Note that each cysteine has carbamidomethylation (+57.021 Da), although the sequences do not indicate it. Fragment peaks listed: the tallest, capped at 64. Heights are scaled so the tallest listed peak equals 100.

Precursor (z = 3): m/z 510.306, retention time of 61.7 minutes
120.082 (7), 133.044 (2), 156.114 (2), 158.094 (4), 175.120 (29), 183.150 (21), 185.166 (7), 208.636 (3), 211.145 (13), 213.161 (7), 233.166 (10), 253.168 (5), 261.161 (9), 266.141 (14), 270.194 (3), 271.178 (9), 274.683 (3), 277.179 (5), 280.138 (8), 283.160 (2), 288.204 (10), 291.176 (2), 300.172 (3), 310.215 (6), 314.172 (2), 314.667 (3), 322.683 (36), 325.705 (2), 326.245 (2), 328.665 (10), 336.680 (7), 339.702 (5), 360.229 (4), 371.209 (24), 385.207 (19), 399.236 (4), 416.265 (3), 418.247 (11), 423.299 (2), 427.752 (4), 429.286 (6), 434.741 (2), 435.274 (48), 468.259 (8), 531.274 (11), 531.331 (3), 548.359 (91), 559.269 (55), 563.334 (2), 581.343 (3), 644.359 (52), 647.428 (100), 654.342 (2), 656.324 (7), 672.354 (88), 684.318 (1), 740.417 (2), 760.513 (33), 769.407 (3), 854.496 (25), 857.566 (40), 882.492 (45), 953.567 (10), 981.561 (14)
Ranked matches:
1) LRECLPLVIFLR (0.99)
Formula: C71H121N19O16S
Share of listed intensity explained: 85%
Backbone bonds with an ion: 10 of 11
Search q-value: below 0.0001
Organism: Trichoplusia ni
Precursor neutral mass: 1527.896 Da
Order not shown by the fragments: L1-R2
Peak annotations: 120.082 imm(F), 133.044 imm(C(cam)), 158.094 y1-NH3, 175.120 y1, 183.150 LP-CO internal, 185.166 LV-CO internal, 211.145 LP internal, 213.161 LV internal, 233.166 IF-CO internal, 253.168 b2-NH3, 261.161 IF internal, 270.194 b2, 271.178 y2-NH3, 274.683 y4^2, 280.138 b4^2, 288.204 y2, 310.215 PLV internal, 326.245 LVI internal, 336.680 b5^2, 360.229 VIF internal, 385.207 b6^2, 399.236 b3, 418.247 y3-NH3, 423.299 LPLV internal, 429.286 y7^2, 435.274 y3, 531.274 a4, 531.331 y4-NH3, 548.359 y4, 559.269 b4, 644.359 a5, 647.428 y5, 654.342 b5-H2O, 672.354 b5, 760.513 y6, 769.407 b6, 854.496 a7, 857.566 y7, 882.492 b7, 953.567 a8, 981.561 b8

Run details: organism=Trichoplusia ni. The sample: strain: High Five cells; material: purified recombinant human UBR4/KCMF1/CALM1 complex with copurified insect proteins; extract: HisTrap affinity and size-exclusion purification. Proteins were digested with trypsin. Mass spectrometer: Orbitrap Exploris 480. Fragmentation method: HCD.